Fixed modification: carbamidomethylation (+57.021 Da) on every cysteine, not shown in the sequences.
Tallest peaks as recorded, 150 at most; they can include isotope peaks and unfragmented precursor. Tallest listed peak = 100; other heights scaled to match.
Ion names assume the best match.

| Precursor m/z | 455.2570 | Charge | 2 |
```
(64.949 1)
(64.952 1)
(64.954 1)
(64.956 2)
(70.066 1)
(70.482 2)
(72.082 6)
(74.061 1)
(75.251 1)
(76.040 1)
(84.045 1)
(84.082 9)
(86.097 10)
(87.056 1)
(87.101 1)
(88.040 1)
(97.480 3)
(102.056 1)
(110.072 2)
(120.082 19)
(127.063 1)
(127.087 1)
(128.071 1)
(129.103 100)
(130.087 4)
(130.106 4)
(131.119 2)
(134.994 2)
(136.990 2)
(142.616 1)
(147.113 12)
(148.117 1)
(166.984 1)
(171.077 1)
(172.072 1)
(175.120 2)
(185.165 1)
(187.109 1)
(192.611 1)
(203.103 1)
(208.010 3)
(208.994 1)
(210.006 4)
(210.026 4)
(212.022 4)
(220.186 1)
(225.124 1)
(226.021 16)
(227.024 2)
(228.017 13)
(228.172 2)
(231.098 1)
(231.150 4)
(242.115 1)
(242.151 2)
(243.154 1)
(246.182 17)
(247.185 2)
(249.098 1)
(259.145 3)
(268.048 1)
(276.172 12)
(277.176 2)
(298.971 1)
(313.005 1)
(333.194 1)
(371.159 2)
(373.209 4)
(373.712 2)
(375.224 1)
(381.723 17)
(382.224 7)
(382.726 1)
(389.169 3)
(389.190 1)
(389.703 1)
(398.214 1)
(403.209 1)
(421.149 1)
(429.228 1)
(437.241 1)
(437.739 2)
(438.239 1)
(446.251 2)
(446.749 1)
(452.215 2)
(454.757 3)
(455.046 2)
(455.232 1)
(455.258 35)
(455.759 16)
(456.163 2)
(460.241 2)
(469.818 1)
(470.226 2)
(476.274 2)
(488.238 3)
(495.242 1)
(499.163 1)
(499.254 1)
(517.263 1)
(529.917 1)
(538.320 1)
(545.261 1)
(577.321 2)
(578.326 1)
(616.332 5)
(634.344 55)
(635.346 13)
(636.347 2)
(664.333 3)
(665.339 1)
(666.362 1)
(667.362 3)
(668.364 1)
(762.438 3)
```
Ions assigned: 147.11 (y1), 246.18 (y2), 375.22 (y3), 476.27 (y4), 577.32 (y5), 634.34 (y6), 762.44 (y7), 381.72 (y7^2+), 276.17 (b2), 333.19 (b3), 664.33 (b6), 129.10 (y1-H2O), 130.09 (y1-NH3), 228.17 (y2-H2O), 616.33 (y6-H2O), 373.21 (y7-NH3^2+), 259.15 (b2-NH3), 446.25 (prec-H2O^2+), 455.26 (prec^2+), 203.10 (internal TT), 231.10 (internal TE), 389.17 (internal GTTE), 72.08 (immonium V), 74.06 (immonium T), 84.05 (immonium E-H2O), 84.08 (immonium K-NH3), 102.06 (immonium E), 120.08 (immonium F), 130.11 (y1-H2O iso1), 148.12 (y1 iso1), 247.19 (y2 iso1), 277.18 (b2 iso1), 373.71 (y7-NH3^2+ iso1), 382.22 (y7^2+ iso1), 382.73 (y7^2+ iso2), 446.75 (prec-H2O^2+ iso1), 455.76 (prec^2+ iso1), 578.33 (y5 iso1), 635.35 (y6 iso1), 636.35 (y6 iso2), 665.34 (b6 iso1)
Candidate peptides:
  FKGTTEVK [0.99]
Modified residues: none
Calculated mass: 908.4967 Da
Share of listed intensity explained: 72%
Bonds covered: 7 of 7
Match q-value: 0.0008
Observed mass: 908.499 Da
Order not shown by the fragments: none

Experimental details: The digest was prepared with trypsin. Fragmentation was carried out by HCD, with Q Exactive as the instrument.